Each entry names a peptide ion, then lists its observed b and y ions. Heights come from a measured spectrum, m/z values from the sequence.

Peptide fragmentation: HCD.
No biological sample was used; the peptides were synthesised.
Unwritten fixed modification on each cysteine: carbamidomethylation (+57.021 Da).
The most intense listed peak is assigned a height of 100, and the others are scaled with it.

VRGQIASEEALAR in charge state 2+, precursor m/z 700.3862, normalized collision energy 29
BEGIN PEAKS
246.156 / 17 "y(2)"
256.177 / 59 "b(2)"
313.198 / 18 "b(3)"
359.240 / 11 "y(3)"
421.230 / 6 "b(8)++"
430.277 / 100 "y(4)"
441.257 / 13 "b(4)"
485.751 / 34 "b(9)++"
521.270 / 27 "b(10)++"
554.341 / 13 "b(5)"
559.320 / 52 "y(5)"
577.812 / 12 "b(11)++"
613.330 / 8 "b(12)++"
625.378 / 17 "b(6)"
650.852 / 16 "y(12)++"
688.362 / 15 "y(6)"
712.410 / 11 "b(7)"
775.394 / 44 "y(7)"
841.453 / 52 "b(8)"
846.432 / 77 "y(8)"
959.516 / 33 "y(9)"
970.495 / 58 "b(9)"
1041.532 / 43 "b(10)"
1087.574 / 5 "y(10)"
1144.596 / 93 "y(11)"
1154.616 / 27 "b(11)"
1225.654 / 55 "b(12)"
END PEAKS

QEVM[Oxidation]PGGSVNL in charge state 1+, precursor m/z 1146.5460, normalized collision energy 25
BEGIN PEAKS
258.108 / 1 "b(2)"
357.177 / 2 "b(3)"
504.212 / 7 "b(4)"
601.265 / 1 "b(5)"
643.341 / 100 "y(7)"
658.286 / 2 "b(6)"
715.308 / 4 "b(7)"
790.376 / 16 "y(8)"
802.340 / 7 "b(8)"
889.445 / 6 "y(9)"
901.408 / 13 "b(9)"
1015.451 / 7 "b(10)"
END PEAKS

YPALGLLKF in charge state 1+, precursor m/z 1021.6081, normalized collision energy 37
BEGIN PEAKS
166.086 / 12 "y(1)"
261.123 / 100 "b(2)"
294.181 / 62 "y(2)"
332.160 / 91 "b(3)"
407.265 / 15 "y(3)"
445.245 / 15 "b(4)"
502.266 / 35 "b(5)"
577.371 / 9 "y(5)"
615.350 / 21 "b(6)"
858.545 / 7 "y(8)"
END PEAKS

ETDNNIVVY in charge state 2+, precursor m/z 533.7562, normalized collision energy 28
BEGIN PEAKS
182.081 / 100 "y(1)"
281.150 / 21 "y(2)"
574.210 / 7 "b(5)"
607.345 / 2 "y(5)"
687.294 / 14 "b(6)"
786.363 / 12 "b(7)"
885.431 / 12 "b(8)"
END PEAKS

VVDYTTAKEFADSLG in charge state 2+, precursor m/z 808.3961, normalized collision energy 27
BEGIN PEAKS
189.123 / 56 "y(2)"
199.144 / 86 "b(2)"
276.155 / 19 "y(3)"
314.171 / 100 "b(3)"
391.182 / 6 "y(4)"
462.219 / 9 "y(5)"
477.234 / 18 "b(4)"
577.790 / 5 "b(10)++"
578.282 / 18 "b(5)"
609.288 / 5 "y(6)"
613.309 / 8 "b(11)++"
670.822 / 31 "b(12)++"
679.330 / 13 "b(6)"
714.338 / 49 "b(13)++"
750.367 / 18 "b(7)"
770.880 / 9 "b(14)++"
866.425 / 24 "y(8)"
878.462 / 4 "b(8)"
937.463 / 22 "y(9)"
1007.504 / 21 "b(9)"
1038.510 / 41 "y(10)"
1139.558 / 41 "y(11)"
1154.573 / 33 "b(10)"
1225.610 / 23 "b(11)"
1302.621 / 16 "y(12)"
1340.637 / 33 "b(12)"
1417.648 / 54 "y(13)"
1427.669 / 41 "b(13)"
END PEAKS

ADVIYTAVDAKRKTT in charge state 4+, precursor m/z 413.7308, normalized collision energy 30
BEGIN PEAKS
120.066 / 37 "y(1)"
187.071 / 16 "b(2)"
221.113 / 4 "y(2)"
286.140 / 84 "b(3)"
352.724 / 34 "y(6)++"
399.224 / 25 "b(4)"
410.238 / 49 "y(7)++"
459.772 / 69 "y(8)++"
495.291 / 100 "y(9)++"
505.309 / 11 "y(4)"
545.814 / 71 "y(10)++"
627.346 / 40 "y(11)++"
633.404 / 10 "y(5)"
683.888 / 10 "y(12)++"
704.441 / 23 "y(6)"
819.468 / 48 "y(7)"
918.537 / 13 "y(8)"
989.574 / 7 "y(9)"
END PEAKS

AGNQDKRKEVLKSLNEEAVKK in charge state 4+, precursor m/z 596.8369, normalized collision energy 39
BEGIN PEAKS
129.066 / 25 "b(2)"
147.113 / 100 "y(1)"
243.109 / 19 "b(3)"
275.208 / 62 "y(2)"
371.167 / 5 "b(4)"
374.276 / 14 "y(3)"
409.224 / 3 "y(7)++"
445.313 / 26 "y(4)"
449.746 / 5 "b(8)++"
456.597 / 4 "b(12)+++"
485.607 / 5 "b(13)+++"
486.194 / 12 "b(5)"
561.316 / 3 "b(15)+++"
563.802 / 14 "b(10)++"
573.330 / 7 "y(10)++"
574.356 / 28 "y(5)"
604.331 / 5 "b(16)+++"
620.344 / 36 "b(11)++"
633.718 / 7 "y(16)+++"
647.345 / 12 "b(17)+++"
671.024 / 5 "b(18)+++"
684.391 / 28 "b(12)++"
703.398 / 28 "y(6)"
727.907 / 15 "b(13)++"
752.760 / 10 "y(19)+++"
784.449 / 14 "b(14)++"
817.441 / 28 "y(7)"
841.471 / 6 "b(15)++"
898.485 / 6 "b(8)"
930.525 / 9 "y(8)"
970.513 / 13 "b(17)++"
1006.032 / 15 "b(18)++"
1017.557 / 17 "y(9)"
1027.528 / 5 "b(9)"
1055.566 / 6 "b(19)++"
1239.680 / 9 "b(11)"
END PEAKS